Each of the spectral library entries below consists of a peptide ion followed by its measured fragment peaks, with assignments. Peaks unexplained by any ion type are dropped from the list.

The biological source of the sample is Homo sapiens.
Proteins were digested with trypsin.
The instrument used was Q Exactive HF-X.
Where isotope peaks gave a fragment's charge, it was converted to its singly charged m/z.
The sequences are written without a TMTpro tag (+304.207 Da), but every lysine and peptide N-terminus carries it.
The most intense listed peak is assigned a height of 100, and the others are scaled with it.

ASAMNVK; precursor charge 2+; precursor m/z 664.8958
305.21	33 = intact tag
348.26	18 = a1
376.25	44 = b1
451.32	71 = y1
463.28	30 = b2
506.33	9 = a3
534.32	39 = b3
550.39	27 = y2
751.41	10 = a5
779.41	66 = b5
795.47	18 = y4
850.48	12 = a6
866.51	10 = y5
878.47	40 = b6
953.54	23 = y6
1328.79	100 = prec
Probability: 0.95